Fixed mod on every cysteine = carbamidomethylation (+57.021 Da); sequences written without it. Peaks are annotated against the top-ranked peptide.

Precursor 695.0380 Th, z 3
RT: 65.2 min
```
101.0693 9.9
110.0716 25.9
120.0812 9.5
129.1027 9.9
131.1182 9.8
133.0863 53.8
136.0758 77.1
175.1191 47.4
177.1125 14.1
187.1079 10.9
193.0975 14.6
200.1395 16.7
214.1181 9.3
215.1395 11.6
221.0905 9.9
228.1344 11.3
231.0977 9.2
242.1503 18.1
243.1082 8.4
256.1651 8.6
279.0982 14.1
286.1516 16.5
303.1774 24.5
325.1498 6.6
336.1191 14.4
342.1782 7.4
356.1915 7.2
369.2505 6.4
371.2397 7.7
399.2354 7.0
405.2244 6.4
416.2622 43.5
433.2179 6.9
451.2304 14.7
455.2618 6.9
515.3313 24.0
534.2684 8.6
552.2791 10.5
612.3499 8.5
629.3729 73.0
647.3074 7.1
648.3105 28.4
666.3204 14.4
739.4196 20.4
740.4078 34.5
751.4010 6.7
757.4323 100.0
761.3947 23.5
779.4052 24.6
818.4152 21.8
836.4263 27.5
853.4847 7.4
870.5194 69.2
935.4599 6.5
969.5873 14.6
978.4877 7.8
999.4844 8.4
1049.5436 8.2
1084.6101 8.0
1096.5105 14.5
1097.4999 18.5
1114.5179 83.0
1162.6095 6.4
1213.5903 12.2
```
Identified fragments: y1 +R 175.12, y2 +Q 303.18, y3 +L 416.26, y4 +V 515.33, y5 +N 629.37, y6 +Q 757.43, y7 +L 870.52, y8 +V 969.59, y9 +D 1084.61, b4 451.23, b5 +T 552.28, b6 +N 666.32, b7 +L 779.41, b8 +G 836.43, b9 +Y 999.48, b10 +D 1114.52, b11 +V 1213.59, y2-NH3 286.15, y3-NH3 399.24, y5-NH3 612.35, y6-NH3 740.41, y7-NH3 853.48, b4-H2O 433.22, b5-H2O 534.27, b6-H2O 648.31, b6-NH3²⁺ 325.15, b7-H2O 761.39, b8-H2O 818.42, b10-H2O 1096.51, b10-NH3 1097.50, a2 215.14, internal GY-CO 193.10, internal NL-CO 200.14, internal NV 214.12, internal GY 221.09, internal NL 228.13, internal LQ 242.15, internal QN 243.11, internal YD 279.10, internal GYD 336.12, internal QNV 342.18, internal LQN 356.19, internal VLQN 455.26, H immonium 110.07, Y immonium 136.08
Top candidate: ELAHTNLGYDVLQNVLQR (near certain)
Elemental formula: C91H147N27O29; Monoisotopic mass: 2082.0858 Da; Bond coverage: 14 of 17; Protein match: Translation initiation factor IF-3 (infC, A0A0B7H244); Protein positions: 128-145; Precursor neutral mass: 2082.092 Da

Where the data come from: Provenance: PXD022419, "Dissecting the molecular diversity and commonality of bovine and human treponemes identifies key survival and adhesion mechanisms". Sample conditions: material: cell pellet. Digestion enzyme: trypsin. Which instrument? Q Exactive.